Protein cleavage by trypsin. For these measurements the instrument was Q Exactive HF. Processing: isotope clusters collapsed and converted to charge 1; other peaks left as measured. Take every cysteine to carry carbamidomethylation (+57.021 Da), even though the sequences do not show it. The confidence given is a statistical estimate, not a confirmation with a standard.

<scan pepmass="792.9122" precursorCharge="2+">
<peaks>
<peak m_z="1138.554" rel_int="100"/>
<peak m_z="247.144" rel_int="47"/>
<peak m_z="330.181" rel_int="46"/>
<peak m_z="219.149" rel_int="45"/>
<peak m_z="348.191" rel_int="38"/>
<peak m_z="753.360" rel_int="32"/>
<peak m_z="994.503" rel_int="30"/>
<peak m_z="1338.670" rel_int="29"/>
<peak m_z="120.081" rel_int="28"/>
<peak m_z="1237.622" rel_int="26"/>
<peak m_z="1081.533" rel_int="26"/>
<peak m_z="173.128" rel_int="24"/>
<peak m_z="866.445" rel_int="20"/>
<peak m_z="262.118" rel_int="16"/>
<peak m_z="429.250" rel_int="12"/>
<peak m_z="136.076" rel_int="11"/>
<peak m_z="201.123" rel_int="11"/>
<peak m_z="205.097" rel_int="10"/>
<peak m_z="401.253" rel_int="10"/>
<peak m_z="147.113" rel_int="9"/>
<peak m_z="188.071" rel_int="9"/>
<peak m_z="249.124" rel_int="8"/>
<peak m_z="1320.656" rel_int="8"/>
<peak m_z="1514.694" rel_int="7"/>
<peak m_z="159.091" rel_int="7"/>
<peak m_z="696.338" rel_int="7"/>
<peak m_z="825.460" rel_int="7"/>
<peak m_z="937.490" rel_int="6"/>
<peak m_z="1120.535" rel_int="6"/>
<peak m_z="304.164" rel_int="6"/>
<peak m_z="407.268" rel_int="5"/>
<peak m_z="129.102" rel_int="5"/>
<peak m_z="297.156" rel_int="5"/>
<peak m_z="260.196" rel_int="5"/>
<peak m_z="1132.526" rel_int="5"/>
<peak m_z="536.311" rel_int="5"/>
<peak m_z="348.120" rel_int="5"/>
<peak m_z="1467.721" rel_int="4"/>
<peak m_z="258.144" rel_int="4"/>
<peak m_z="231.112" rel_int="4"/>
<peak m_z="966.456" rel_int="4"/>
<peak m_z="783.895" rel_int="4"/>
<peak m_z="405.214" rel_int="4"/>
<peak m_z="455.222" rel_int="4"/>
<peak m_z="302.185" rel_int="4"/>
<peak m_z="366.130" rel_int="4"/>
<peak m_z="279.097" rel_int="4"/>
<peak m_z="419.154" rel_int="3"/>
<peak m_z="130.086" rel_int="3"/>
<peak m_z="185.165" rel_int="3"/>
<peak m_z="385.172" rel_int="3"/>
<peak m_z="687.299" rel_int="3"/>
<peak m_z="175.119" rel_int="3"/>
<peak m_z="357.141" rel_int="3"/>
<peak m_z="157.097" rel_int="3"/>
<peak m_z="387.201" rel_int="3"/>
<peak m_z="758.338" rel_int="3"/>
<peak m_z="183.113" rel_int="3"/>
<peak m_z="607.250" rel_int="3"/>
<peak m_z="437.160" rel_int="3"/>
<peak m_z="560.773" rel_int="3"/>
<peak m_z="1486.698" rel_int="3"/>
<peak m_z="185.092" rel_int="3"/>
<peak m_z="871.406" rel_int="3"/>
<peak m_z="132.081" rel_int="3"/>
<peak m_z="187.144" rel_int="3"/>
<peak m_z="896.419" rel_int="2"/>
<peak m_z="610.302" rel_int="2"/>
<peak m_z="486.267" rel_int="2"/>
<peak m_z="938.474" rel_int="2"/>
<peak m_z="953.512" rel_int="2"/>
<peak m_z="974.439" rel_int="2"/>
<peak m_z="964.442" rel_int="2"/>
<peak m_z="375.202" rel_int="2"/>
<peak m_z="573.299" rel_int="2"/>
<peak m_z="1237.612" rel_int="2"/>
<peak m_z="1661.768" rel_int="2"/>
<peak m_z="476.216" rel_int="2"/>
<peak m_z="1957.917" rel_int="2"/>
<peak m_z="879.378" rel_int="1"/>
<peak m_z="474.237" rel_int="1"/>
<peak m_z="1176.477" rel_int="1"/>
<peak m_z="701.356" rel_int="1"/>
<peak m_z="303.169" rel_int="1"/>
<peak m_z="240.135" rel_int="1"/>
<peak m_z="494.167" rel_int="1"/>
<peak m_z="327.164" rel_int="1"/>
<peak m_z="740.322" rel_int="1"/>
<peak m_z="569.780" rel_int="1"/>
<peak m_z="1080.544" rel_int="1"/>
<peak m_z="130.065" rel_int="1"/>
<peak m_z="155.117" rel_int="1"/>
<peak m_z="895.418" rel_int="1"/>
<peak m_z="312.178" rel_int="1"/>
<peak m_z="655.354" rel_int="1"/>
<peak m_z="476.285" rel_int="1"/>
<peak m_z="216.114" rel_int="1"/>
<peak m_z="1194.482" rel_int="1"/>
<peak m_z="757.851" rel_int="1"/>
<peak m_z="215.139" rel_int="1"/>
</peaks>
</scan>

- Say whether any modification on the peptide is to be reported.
  The answer is no.

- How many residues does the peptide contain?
  Its length is 15 residues.

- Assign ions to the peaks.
  120.081 = immonium F | 129.102 = y1-H2O | 130.086 = y1-NH3 | 147.113 = y1 | 157.097 = int VG | 173.128 = int TV-CO | 183.113 = int TV-H2O | 201.123 = int TV | 219.149 = a2 | 231.112 = int FT-H2O | 240.135 = int TVG-H2O | 247.144 = b2 | 249.124 = int FT | 258.144 = int TVG | 260.196 = y2 | 330.181 = b3-H2O | 348.191 = b3 | 405.214 = int FTVG | 407.268 = y3 | 429.250 = b4-H2O | 486.267 = b5-H2O | 494.167 = int GCEF | 536.311 = y4 | 560.773 = y11-H2O^2 | 569.780 = y11^2 | 573.299 = b6-H2O | 696.338 = y5 | 701.356 = b8-H2O | 753.360 = y6 | 783.895 = prec-H2O^2 | 866.445 = y7 | 994.503 = y9 | 1081.533 = y10 | 1120.535 = y11-H2O | 1138.554 = y11 | 1237.622 = y12 | 1320.656 = y13-H2O | 1338.670 = y13 | 1467.721 = y14-H2O

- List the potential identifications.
  VFTVGSGALGCEFLK
Confidence: 90%
Also possible: none found

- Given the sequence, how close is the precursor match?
  Using the theoretical m/z of 792.9082, one obtains an error of +5.1 ppm.